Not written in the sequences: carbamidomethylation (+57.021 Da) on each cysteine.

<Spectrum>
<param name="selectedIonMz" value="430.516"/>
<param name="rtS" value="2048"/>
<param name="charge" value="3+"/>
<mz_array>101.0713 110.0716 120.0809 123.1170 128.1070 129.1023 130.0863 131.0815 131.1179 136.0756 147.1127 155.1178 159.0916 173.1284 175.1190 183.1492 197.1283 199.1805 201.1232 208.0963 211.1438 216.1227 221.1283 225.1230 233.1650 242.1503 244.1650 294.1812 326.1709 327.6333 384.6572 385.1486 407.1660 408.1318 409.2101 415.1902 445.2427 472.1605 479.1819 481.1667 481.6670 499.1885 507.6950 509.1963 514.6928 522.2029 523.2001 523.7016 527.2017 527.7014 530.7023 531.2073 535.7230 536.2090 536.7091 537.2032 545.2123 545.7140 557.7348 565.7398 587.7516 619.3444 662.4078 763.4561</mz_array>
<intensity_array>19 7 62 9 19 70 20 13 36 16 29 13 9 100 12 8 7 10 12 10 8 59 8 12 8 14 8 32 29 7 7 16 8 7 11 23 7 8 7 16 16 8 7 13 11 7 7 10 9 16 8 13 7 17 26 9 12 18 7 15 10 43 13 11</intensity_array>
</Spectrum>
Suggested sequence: TVGSDTFYSFK plus a calcium ion in place of two protons (+37.947 Da), site not determined, 35%
Precursor neutral mass: 1288.526 Da
Peaks accounted for: a2 (173.1284) | y1-18 (129.1023) | imm F (120.0809) | y2 (294.1812) | y1 (147.1127) | y9-17^2 (536.7091) | y1-17 (130.0863) | y9-18^2 (536.2090) | imm Y (136.0756) | y9^2 (545.2123) | b2 (201.1232) | y8-18^2 (507.6950)

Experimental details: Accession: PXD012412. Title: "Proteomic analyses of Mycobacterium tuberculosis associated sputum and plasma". The study covers Mycobacterium tuberculosis and Homo sapiens. The peptides come from proteins digested with trypsin. Tandem mass spectra were obtained on Q Exactive by means of HCD fragmentation.